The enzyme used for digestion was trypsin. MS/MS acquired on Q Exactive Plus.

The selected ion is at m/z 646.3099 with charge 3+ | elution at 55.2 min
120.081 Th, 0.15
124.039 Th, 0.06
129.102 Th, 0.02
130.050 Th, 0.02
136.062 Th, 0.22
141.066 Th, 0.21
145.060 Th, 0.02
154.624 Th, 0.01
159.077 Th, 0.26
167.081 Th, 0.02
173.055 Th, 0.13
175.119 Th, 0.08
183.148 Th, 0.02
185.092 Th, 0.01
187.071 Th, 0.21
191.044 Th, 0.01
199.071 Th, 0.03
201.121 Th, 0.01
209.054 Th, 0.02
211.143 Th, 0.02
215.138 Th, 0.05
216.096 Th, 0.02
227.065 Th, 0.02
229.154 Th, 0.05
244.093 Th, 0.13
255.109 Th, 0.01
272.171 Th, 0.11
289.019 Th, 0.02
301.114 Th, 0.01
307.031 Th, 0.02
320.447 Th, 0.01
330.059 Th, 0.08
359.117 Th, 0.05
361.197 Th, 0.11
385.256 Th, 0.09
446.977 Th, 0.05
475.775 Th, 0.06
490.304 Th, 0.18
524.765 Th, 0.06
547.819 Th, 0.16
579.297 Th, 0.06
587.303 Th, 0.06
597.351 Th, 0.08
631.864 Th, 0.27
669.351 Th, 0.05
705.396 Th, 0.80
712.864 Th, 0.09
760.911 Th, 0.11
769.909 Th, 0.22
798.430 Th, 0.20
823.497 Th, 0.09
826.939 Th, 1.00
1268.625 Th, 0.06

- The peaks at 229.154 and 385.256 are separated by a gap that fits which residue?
  The residue mass of arginine (R) is 156.101, which matches the gap of 156.102.

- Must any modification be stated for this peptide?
  Yes, it bears phosphorylation on S7.

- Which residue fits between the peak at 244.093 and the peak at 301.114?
  The spacing of 57.021 matches glycine (G), whose residue mass is 57.021.

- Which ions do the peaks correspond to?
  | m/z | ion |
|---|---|
| 229.154 | y2 +PI |
| 385.256 | y3 +R |
| 823.497 | y7 |
| 490.304 | y8²⁺ +R |
| 547.819 | y9²⁺ +D |
| 597.351 | y10²⁺ +V |
| 187.071 | b2 +GE |
| 244.093 | b3 +G |
| 301.114 | b4 +G |
| 211.143 | y2-H2O |
| 631.864 | y11-H3PO4²⁺ |
| 705.396 | y12-H3PO4²⁺ |
| 798.430 | y14-H3PO4²⁺ |
| 826.939 | y15-H3PO4²⁺ |
| 159.077 | a2 |
| 216.096 | a3 |
| 120.081 | immonium F |

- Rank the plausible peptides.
  GEGGEFS[Phospho]VDRPIIDRPI - 99%

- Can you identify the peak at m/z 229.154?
  At m/z 229.154 the ion is y2, which denotes the last 2 residues (PI), charge 1+.

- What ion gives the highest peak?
  m/z 826.939 = y15-H3PO4²⁺; the last 15 residues (GGEFSVDRPIIDRPI), charge 2+ after loss of phosphoric acid.